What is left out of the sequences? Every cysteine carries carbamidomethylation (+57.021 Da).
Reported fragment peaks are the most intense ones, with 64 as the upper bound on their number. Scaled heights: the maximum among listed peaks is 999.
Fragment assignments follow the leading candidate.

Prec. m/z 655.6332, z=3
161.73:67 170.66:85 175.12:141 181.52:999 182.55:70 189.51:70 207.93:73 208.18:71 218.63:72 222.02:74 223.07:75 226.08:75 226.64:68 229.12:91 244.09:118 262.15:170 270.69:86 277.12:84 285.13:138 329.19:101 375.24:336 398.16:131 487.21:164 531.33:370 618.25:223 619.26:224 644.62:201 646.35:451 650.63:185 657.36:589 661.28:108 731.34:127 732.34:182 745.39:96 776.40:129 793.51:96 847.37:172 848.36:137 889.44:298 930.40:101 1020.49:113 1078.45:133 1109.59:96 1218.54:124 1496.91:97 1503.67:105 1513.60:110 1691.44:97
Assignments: 175.12 = y1 +R, 262.15 = y2 +S, 375.24 = y3 +L, 531.33 = y5 +GV, 646.35 = y6 +D, 889.44 = y8 +NE, 285.13 = b2 +HF, 487.21 = b4 +MA, 618.25 = b5 +M, 731.34 = b6 +L, 398.16 = b3-18
Call: HFMAMLDTENEDGVLSR
Certainty: high, 99%
Mods: none
Mass error: +0.5 ppm
Backbone bonds with an ion: 10 of 16
Taxon: Chlamydomonas reinhardtii
Precursor neutral mass: 1963.878 Da

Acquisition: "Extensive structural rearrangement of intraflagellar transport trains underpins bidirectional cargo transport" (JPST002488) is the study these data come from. The sample derives from Chlamydomonas reinhardtii. Deciliated cilia cross-linked in situ with 1 mM DSSO, acetone precipitated, reduced, alkylated, digested with trypsin/LysC, C18 desalted, fractionated by Superdex 30 size exclusion chromatography; Orbitrap Eclipse LC-MS with FAIMS at several compensation voltages. Digestion protease: trypsin. The experiment used Orbitrap Eclipse as its mass spectrometer.